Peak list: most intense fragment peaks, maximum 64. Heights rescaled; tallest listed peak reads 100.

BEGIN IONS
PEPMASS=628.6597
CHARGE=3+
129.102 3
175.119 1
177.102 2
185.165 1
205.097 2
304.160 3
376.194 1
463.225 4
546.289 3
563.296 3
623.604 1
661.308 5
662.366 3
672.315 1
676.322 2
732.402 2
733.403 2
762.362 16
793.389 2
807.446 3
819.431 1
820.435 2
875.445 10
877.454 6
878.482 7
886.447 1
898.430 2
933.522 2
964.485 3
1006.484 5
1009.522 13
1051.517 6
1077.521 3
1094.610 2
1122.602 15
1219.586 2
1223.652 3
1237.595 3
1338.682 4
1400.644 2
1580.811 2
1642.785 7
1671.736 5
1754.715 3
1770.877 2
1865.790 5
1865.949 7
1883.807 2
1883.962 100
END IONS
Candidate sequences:
  (cam)-LKNKHEAMITDLEER, probability 0.35
  LK(cam)NKHEAMITDLEER, probability 0.15
  LKNKH(cam)EAMITDLEER, probability 0.10
  LKNK(cam)HEAMITDLEER, probability 0.10
The doubt is over which residue is modified.
Observed mass: 1882.957 Da
Peak annotations (first sequence): 175.119 = y1 +R, 304.160 = y2 +E, 546.289 = y4 +LE, 661.308 = y5 +D, 762.362 = y6 +T, 875.445 = y7 +I, 1006.484 = y8 +M, 1077.521 = y9 +A, 672.315 = y11²⁺ +HE, 793.389 = y13²⁺ +NK, 807.446 = b6, 878.482 = b7 +A, 1009.522 = b8 +M, 1122.602 = b9 +I, 1223.652 = b10 +T, 1338.682 = b11 +D, 1580.811 = b13 +LE, 1094.610 = a9, 1883.962 = precursor

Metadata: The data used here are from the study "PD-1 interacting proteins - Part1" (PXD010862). Species: Mus musculus. Recorded for this sample: material: CD4+ effector T cells; extract: Strep-Tactin affinity purification of PD-1 complexes. Proteins were digested with trypsin. Measured on Orbitrap Fusion Lumos. Processing: isotope clusters collapsed and converted to charge 1; other peaks left as measured.